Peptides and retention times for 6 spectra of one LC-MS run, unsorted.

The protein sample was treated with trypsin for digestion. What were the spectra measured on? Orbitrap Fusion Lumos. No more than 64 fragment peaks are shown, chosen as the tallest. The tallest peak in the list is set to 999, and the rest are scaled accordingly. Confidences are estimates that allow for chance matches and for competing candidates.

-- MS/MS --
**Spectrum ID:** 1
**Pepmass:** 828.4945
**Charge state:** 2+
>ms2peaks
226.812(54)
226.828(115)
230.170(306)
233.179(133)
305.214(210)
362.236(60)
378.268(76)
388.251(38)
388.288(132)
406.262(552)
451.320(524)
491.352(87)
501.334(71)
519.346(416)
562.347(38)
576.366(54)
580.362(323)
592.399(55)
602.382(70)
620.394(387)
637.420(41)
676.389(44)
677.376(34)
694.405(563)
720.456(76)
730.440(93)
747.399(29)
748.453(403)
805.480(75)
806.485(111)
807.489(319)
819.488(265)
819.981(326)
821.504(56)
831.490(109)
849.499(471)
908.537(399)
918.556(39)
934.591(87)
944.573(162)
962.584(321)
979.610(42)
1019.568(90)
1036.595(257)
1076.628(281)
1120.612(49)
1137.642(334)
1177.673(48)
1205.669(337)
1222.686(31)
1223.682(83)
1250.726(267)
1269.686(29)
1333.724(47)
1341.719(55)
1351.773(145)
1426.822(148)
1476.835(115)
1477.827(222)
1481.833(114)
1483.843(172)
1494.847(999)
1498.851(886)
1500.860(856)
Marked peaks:
- 451.320: y1 +K[TMTpro]
- 580.362: y2 +E
- 694.405: y3 +N
- 807.489: y4 +L
- 908.537: y5 +T
- 1036.595: y6 +Q
- 1137.642: y7 +T
- 1250.726: y8 +L
- 406.262: b1 +[TMTpro]-T
- 519.346: b2 +L
- 620.394: b3 +T
- 748.453: b4 +Q
- 849.499: b5 +T
- 962.584: b6 +L
- 1076.628: b7 +N
- 1205.669: b8 +E
- 562.347: y2-18
- 676.389: y3-18
- 677.376: y3-17
- 1019.568: y6-17
- 1120.612: y7-17
- 501.334: b2-18
- 602.382: b3-18
- 730.440: b4-18
- 831.490: b5-18
- 944.573: b6-18
- 378.268: a1
- 491.352: a2
- 592.399: a3
- 720.456: a4
- 821.504: a5
- 934.591: a6
- 1177.673: a8
- 819.488: precursor-18(2+)
- 819.981: precursor-17(2+)
- 305.214: whole tag
Top candidate: [TMTpro]-TLTQTLNEK[TMTpro], probability 0.99
RT (min): 58.4

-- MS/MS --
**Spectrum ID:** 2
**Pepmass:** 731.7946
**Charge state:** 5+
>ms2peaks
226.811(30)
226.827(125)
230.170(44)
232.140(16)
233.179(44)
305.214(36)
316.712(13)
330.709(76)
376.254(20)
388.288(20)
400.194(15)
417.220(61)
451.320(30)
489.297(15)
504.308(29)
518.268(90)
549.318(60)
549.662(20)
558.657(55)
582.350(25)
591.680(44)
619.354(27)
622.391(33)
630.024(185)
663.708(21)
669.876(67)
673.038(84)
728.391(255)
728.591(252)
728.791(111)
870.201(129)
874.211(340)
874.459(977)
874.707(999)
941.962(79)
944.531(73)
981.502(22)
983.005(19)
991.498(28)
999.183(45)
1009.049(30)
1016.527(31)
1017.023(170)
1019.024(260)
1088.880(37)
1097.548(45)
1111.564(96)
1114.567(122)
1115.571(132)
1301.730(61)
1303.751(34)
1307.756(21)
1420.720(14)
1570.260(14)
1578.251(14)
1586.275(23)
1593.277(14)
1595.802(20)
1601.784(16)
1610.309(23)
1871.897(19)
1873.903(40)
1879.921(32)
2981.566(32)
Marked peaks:
- 232.140: y2 +GR
- 417.220: y4 +GQ
- 518.268: y5 +T
- 619.354: y8(2+) +K[TMTpro]TW
- 669.876: y9(2+) +T
- 941.962: y14(2+)
- 991.498: y15(2+) +V
- 999.183: y21(3+)
- 376.254: b1 +[TMTpro]-A
- 504.308: b2 +Q
- 330.709: b3(2+) +R
- 558.657: b9(3+)
- 591.680: b10(3+) +V
- 944.531: b11(2+) +D
- 630.024: b11(3+)
- 1009.049: b12(2+) +E
- 673.038: b12(3+)
- 400.194: y4-17
- 622.391: b6-17(2+)
- 728.391: precursor-17(5+)
- 305.214: whole tag
- 728.591: precursor-17(5+)+i
- 728.791: precursor-17(5+)+2i
Top candidate: [TMTpro]-AQRPAK[TMTpro]YSYVDENGETK[TMTpro]TWTGQGR, probability 0.99
RT (min): 50.3

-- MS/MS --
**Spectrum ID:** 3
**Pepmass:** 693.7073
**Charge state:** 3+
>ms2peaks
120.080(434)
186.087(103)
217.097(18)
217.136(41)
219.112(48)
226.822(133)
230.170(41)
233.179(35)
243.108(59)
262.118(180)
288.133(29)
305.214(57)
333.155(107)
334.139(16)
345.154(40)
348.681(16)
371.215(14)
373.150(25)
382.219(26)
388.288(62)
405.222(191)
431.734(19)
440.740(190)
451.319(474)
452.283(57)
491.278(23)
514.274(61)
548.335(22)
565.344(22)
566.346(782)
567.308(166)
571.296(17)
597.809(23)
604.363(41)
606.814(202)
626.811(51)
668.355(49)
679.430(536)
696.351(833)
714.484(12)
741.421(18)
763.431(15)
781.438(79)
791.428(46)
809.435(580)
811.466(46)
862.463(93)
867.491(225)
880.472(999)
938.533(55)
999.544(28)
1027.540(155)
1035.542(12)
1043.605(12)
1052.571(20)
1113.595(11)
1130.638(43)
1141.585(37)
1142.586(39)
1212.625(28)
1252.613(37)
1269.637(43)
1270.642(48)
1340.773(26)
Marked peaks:
- 451.319: y1 +K[TMTpro]
- 566.346: y2 +D
- 679.430: y3 +L
- 867.491: y5 +GM
- 938.533: y6 +A
- 1052.571: y7 +N
- 452.283: b1 +[TMTpro]-F
- 567.308: b2 +D
- 696.351: b3 +E
- 809.435: b4 +I
- 880.472: b5 +A
- 1027.540: b6 +F
- 1141.585: b7 +N
- 1212.625: b8 +A
- 1269.637: b9 +G
- 548.335: y2-18
- 1035.542: y7-17
- 791.428: b4-18
- 862.463: b5-18
- 1252.613: b9-17
- 668.355: a3
- 781.438: a4
- 999.544: a6
- 1113.595: a7
- 186.087: internal-NA
- 219.112: internal-AF
- 243.108: internal-NAG
- 262.118: internal-FN
- 333.155: internal-AFN
- 120.080: imm(F)
- 305.214: whole tag
- 1142.586: b7+i
- 1270.642: b9+i
Top candidate: [TMTpro]-FDEIAFNAGMLDK[TMTpro], probability 0.99
RT (min): 86.1

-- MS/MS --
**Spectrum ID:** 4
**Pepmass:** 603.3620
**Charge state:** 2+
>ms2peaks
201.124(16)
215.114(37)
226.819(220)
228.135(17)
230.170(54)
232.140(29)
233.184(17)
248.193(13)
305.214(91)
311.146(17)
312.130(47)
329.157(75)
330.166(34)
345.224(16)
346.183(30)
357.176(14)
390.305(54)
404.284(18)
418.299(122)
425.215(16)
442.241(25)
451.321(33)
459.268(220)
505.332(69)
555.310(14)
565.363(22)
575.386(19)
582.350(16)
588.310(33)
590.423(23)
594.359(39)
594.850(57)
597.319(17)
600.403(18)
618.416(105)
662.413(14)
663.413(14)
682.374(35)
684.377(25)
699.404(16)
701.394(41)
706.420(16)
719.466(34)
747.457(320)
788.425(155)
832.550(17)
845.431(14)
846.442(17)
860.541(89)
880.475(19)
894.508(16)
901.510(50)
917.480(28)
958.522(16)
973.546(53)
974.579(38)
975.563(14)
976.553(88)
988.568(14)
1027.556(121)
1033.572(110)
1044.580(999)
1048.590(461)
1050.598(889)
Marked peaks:
- 232.140: y2 +GR
- 346.183: y3 +N
- 459.268: y4 +L
- 588.310: y5 +E
- 701.394: y6 +L
- 788.425: y7 +S
- 418.299: b1 +[TMTpro]-L
- 505.332: b2 +S
- 618.416: b3 +L
- 747.457: b4 +E
- 860.541: b5 +L
- 974.579: b6 +N
- 215.114: y2-17
- 329.157: y3-17
- 442.241: y4-17
- 600.403: b3-18
- 390.305: a1
- 590.423: a3
- 719.466: a4
- 832.550: a5
- 594.359: precursor-18(2+)
- 594.850: precursor-17(2+)
- 330.166: internal-SLE
- 357.176: internal-ELN
- 305.214: whole tag
Top candidate: [TMTpro]-LSLELNGR, probability 0.99
RT (min): 63.8

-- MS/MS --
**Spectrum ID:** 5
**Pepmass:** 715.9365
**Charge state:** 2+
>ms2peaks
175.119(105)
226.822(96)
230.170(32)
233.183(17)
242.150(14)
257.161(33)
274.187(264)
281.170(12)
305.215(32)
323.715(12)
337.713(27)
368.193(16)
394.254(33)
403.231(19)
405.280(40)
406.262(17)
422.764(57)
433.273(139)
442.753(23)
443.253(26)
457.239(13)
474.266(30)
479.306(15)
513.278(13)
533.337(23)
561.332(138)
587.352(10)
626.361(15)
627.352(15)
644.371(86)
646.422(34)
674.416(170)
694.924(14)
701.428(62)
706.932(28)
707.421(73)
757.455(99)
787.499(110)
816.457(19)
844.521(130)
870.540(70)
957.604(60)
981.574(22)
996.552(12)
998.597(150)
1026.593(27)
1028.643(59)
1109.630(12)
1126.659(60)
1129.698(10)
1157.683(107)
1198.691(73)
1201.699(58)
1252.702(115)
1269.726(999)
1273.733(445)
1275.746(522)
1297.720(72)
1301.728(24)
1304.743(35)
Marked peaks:
- 175.119: y1 +R
- 274.187: y2 +V
- 403.231: y3 +E
- 474.266: y4 +A
- 587.352: y5 +L
- 644.371: y6 +G
- 757.455: y7 +I
- 870.540: y8 +I
- 998.597: y9 +Q
- 433.273: b1 +[TMTpro]-Q
- 561.332: b2 +Q
- 674.416: b3 +I
- 787.499: b4 +I
- 844.521: b5 +G
- 957.604: b6 +L
- 1028.643: b7 +A
- 1157.683: b8 +E
- 257.161: y2-17
- 457.239: y4-17
- 626.361: y6-18
- 627.352: y6-17
- 981.574: y9-17
- 405.280: a1
- 533.337: a2
- 646.422: a3
- 706.932: precursor-18(2+)
- 707.421: precursor-17(2+)
- 242.150: internal-QI
- 305.215: whole tag
Top candidate: [TMTpro]-QQIIGLAEVR, probability 0.99
RT (min): 67.4

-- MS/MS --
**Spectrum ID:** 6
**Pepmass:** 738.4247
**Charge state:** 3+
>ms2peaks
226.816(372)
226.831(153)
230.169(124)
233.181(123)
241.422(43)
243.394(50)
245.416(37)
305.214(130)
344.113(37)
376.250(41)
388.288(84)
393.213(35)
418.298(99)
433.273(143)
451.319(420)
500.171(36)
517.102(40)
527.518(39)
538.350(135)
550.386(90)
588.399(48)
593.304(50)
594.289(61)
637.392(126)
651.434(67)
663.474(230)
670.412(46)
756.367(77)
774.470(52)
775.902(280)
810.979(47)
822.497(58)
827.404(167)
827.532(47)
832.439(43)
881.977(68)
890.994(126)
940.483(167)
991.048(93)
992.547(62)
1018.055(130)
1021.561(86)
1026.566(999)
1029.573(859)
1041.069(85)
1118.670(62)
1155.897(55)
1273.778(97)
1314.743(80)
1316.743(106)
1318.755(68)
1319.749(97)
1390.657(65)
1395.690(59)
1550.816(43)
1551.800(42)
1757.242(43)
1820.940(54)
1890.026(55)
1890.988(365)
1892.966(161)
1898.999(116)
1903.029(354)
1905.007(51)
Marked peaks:
- 451.319: y1 +K[TMTpro]
- 550.386: y2 +V
- 663.474: y3 +L
- 1273.778: y8
- 637.392: y8(2+)
- 810.979: y11(2+) +YAL
- 890.994: y12(2+) +C[Carbamidomethyl]
- 433.273: b1 +[TMTpro]-Q
- 593.304: b2 +C[Carbamidomethyl]
- 756.367: b3 +Y
- 827.404: b4 +A
- 940.483: b5 +L
- 775.902: b10(2+)
- 832.439: b11(2+) +L
- 881.977: b12(2+) +V
- 305.214: whole tag
Top candidate: [TMTpro]-QC[Carbamidomethyl]YALPERLDLVK[TMTpro], probability 0.99
RT (min): 73.2